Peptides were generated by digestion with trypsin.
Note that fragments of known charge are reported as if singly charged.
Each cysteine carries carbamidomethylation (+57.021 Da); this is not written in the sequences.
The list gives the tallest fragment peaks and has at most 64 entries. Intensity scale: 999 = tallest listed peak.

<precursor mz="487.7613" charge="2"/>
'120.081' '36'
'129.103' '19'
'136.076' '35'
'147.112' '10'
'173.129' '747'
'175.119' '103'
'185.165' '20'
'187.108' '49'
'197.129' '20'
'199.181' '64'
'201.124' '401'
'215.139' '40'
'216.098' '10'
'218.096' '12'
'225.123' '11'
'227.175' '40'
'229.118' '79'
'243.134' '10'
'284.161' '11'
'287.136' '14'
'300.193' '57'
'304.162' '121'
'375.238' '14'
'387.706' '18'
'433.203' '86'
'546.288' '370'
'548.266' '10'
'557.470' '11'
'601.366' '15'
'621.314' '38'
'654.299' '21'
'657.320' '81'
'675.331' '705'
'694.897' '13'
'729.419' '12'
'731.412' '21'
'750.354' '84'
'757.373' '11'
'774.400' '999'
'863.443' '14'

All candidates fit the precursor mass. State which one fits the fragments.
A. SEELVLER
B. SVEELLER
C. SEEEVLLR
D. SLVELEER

D
The counts of b and y ions that match are 2 for A, 3 for B, 1 for C and 9 for D.

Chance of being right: 0.99
Peak assignments: [(173.129, "a(2)"), (175.119, "y(1)"), (201.124, "b(2)"), (215.139, "internal-EL-CO"), (225.123, "internal-EL-H2O"), (229.118, "internal-VE"), (243.134, "internal-EL"), (287.136, "y(2)-NH3"), (300.193, "b(3)"), (304.162, "y(2)"), (387.706, "y(6) 2+"), (433.203, "y(3)"), (546.288, "y(4)"), (657.320, "y(5)-H2O"), (675.331, "y(5)"), (757.373, "y(6)-NH3"), (774.400, "y(6)")]